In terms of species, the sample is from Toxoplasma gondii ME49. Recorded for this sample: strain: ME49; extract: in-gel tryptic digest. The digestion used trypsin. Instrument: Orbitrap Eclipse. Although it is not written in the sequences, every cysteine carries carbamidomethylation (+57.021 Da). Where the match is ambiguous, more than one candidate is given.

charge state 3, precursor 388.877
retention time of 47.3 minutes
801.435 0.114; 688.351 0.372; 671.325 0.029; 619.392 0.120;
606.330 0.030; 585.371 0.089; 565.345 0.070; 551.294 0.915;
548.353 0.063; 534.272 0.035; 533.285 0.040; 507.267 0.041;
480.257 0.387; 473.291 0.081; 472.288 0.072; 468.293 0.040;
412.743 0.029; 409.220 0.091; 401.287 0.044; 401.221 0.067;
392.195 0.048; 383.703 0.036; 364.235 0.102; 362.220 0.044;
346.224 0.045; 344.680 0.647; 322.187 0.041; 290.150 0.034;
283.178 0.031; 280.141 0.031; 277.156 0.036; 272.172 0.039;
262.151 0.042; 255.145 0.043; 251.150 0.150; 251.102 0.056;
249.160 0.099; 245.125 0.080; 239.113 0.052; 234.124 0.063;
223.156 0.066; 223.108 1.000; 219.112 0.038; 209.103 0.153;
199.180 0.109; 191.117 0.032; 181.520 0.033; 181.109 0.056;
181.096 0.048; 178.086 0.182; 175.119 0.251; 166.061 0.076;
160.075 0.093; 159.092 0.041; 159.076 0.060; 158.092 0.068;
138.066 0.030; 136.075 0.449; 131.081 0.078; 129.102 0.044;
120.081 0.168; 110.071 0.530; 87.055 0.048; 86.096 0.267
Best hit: SYLLHAAFSR, 99%
Modifications: none | Formula: C54H81N15O14 | Theoretical neutral mass: 1163.6087 Da | Backbone bonds with an ion: 8 of 9 | Source protein: SPRY domain-containing protein (TGME49_293060, A0A125YSA5) | Precursor neutral mass: 1163.609 Da
Ions assigned:
801.435 0.114 (y7); 688.351 0.372 (y6); 671.325 0.029 (y6-NH3); 619.392 0.120 (unknown);
606.330 0.030 (unknown); 585.371 0.089 (unknown); 565.345 0.070 (unknown); 551.294 0.915 (y5);
548.353 0.063 (unknown); 534.272 0.035 (y5-NH3); 533.285 0.040 (y5-H2O); 507.267 0.041 (unknown);
480.257 0.387 (y4); 473.291 0.081 (unknown); 472.288 0.072 (unknown); 468.293 0.040 (unknown);
412.743 0.029 (unknown); 409.220 0.091 (y3); 401.287 0.044 (unknown); 401.221 0.067 (y7++);
392.195 0.048 (y3-NH3); 383.703 0.036 (unknown); 364.235 0.102 (internal LLH); 362.220 0.044 (unknown);
346.224 0.045 (unknown); 344.680 0.647 (y6++); 322.187 0.041 (internal LHA); 290.150 0.034 (internal AAF);
283.178 0.031 (unknown); 280.141 0.031 (internal HAA); 277.156 0.036 (internal YL); 272.172 0.039 (unknown);
262.151 0.042 (y2); 255.145 0.043 (unknown); 251.150 0.150 (internal LH); 251.102 0.056 (b2);
249.160 0.099 (internal YL-CO); 245.125 0.080 (y2-NH3); 239.113 0.052 (unknown); 234.124 0.063 (unknown);
223.156 0.066 (internal LH-CO); 223.108 1.000 (a2); 219.112 0.038 (internal AF); 209.103 0.153 (internal HA);
199.180 0.109 (unknown); 191.117 0.032 (internal AF-CO); 181.520 0.033 (unknown); 181.109 0.056 (internal HA-CO);
181.096 0.048 (unknown); 178.086 0.182 (unknown); 175.119 0.251 (y1); 166.061 0.076 (unknown);
160.075 0.093 (unknown); 159.092 0.041 (unknown); 159.076 0.060 (unknown); 158.092 0.068 (y1-NH3);
138.066 0.030 (unknown); 136.075 0.449 (immonium Y); 131.081 0.078 (unknown); 129.102 0.044 (unknown);
120.081 0.168 (immonium F); 110.071 0.530 (immonium H); 87.055 0.048 (unknown); 86.096 0.267 (immonium L/I)